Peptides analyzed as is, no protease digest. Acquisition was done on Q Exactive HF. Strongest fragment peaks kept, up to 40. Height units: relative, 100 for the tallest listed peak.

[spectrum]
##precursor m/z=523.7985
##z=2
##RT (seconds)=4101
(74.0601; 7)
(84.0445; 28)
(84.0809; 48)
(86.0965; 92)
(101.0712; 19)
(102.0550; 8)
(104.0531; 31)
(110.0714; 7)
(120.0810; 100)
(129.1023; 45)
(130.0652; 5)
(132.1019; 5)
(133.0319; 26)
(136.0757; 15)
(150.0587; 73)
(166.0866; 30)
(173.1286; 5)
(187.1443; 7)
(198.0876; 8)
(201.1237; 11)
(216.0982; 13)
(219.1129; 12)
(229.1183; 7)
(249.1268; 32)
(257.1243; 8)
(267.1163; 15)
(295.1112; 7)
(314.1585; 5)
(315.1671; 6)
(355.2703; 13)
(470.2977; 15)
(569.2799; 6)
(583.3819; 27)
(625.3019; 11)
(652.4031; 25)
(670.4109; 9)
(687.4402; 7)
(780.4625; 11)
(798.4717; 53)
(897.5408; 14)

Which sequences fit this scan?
{"KLIDLSQVM": "almost certain"}

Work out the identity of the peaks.
* 84.04 = imm(Q-NH3)
* 84.08 = imm(K-NH3)
* 86.10 = imm(L/I)
* 101.07 = imm(Q)
* 104.05 = imm(M)
* 150.06 = y1
* 173.13 = LS-CO internal
* 198.09 = SQ-H2O internal
* 201.12 = LS internal
* 216.10 = SQ internal
* 229.12 = ID internal
* 249.13 = y2
* 315.17 = SQV internal
* 355.27 = b3
* 470.30 = b4
* 583.38 = b5
* 652.40 = b6-H2O
* 670.41 = b6
* 780.46 = b7-H2O
* 798.47 = b7
* 897.54 = b8